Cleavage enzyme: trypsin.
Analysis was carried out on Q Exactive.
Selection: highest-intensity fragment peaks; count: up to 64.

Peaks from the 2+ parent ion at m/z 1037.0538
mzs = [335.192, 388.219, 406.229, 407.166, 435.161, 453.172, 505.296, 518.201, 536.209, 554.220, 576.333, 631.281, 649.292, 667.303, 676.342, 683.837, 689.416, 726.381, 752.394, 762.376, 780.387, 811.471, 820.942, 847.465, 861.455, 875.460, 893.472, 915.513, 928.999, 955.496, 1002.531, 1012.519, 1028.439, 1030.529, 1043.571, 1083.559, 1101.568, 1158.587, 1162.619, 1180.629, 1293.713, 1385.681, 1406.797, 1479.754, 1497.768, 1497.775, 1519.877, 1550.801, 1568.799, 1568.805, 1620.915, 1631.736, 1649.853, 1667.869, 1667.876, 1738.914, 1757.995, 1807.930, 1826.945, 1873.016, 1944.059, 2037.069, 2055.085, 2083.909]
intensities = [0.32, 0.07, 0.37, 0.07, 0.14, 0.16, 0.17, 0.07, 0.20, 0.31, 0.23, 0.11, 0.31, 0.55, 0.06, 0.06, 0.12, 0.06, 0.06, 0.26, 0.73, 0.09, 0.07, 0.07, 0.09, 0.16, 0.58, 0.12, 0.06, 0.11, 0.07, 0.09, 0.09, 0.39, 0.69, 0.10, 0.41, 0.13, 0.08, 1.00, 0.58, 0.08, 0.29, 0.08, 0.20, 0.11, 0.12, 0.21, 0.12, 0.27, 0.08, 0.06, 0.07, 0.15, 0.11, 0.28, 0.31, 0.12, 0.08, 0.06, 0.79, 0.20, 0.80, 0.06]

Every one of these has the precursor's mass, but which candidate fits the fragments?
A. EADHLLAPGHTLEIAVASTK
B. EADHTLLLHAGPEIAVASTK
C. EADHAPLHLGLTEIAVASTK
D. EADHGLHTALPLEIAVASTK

Choice B (EADHTLLLHAGPEIAVASTK). The counts of b and y ions that match are 14 for A, 27 for B, 14 for C and 14 for D.

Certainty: confident, 99%
Identified fragments: y(3)+ = 335.192, y(4)-H2O+ = 388.219, y(4)+ = 406.229, b(4)-H2O+ = 435.161, b(4)+ = 453.172, y(5)+ = 505.296, b(5)-H2O+ = 536.209, b(5)+ = 554.220, y(6)+ = 576.333, b(6)-H2O+ = 649.292, b(6)+ = 667.303, b(13)-H2O++ = 683.837, y(7)+ = 689.416, a(7)+ = 752.394, b(7)-H2O+ = 762.376, b(7)+ = 780.387, b(8)-H2O+ = 875.460, b(8)+ = 893.472, y(9)+ = 915.513, a(9)+ = 1002.531, b(9)-H2O+ = 1012.519, b(9)+ = 1030.529, y(11)+ = 1043.571, b(10)-H2O+ = 1083.559, b(10)+ = 1101.568, b(11)+ = 1158.587, y(12)-H2O+ = 1162.619, y(12)+ = 1180.629, y(13)+ = 1293.713, y(14)+ = 1406.797, b(14)-H2O+ = 1479.754, b(14)+ = 1497.768, y(15)+ = 1519.877, b(15)-H2O+ = 1550.801, b(15)+ = 1568.805, y(16)+ = 1620.915, b(16)-H2O+ = 1649.853, b(16)+ = 1667.876, b(17)+ = 1738.914, y(17)+ = 1757.995, b(18)-H2O+ = 1807.930, y(18)+ = 1873.016, y(19)+ = 1944.059